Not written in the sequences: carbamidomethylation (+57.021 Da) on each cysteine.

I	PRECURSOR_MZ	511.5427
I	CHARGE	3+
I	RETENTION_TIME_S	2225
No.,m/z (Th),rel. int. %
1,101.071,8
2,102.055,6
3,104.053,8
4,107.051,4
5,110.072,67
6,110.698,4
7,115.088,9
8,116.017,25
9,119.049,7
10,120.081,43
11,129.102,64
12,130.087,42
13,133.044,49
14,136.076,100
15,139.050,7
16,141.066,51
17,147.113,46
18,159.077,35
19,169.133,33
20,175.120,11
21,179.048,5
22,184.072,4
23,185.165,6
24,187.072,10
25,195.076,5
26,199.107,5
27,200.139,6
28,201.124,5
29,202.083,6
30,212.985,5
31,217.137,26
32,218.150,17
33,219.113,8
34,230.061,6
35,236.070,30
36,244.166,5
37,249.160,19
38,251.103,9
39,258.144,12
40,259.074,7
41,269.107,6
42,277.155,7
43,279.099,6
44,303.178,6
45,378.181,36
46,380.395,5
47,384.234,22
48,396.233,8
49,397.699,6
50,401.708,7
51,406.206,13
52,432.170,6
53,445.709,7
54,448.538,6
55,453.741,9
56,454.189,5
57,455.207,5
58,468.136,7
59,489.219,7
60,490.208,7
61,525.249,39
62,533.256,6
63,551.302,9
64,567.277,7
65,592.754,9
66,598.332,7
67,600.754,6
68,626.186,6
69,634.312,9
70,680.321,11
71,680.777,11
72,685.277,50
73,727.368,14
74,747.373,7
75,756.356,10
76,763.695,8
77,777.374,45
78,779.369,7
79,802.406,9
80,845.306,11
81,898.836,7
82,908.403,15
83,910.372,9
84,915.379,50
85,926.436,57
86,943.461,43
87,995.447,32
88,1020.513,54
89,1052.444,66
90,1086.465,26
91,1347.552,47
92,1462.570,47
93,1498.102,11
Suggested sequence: ADYMHCSTYQEK
Estimated confidence: 99%
Runners-up: -
Chemical formula: C64H93N17O23S2
Theoretical neutral mass: 1531.6072 Da
Intensity explained: 35%
Backbone bonds with an ion: 6 of 11
Interpreted peaks: 101.071 = Q immonium, 102.055 = E immonium, 104.053 = M immonium, 110.072 = H immonium, 129.102 = y1-H2O, 130.087 = y1-NH3, 133.044 = C(cam) immonium, 136.076 = Y immonium, 147.113 = y1, 159.077 = a2, 187.072 = b2, 258.144 = y2-H2O, 378.181 = y6++, 432.170 = int YMH, 567.277 = y4, 915.379 = y7, 1052.444 = y8

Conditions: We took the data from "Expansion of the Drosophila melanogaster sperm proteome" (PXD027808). Sample organism: Drosophila melanogaster. Experimental condition: strain: w1118; material: sperm from seminal vesicles; time: 7 days old; medium: cornmeal medium. Proteins were proteolysed with trypsin. Tandem mass spectra were obtained on Q Exactive.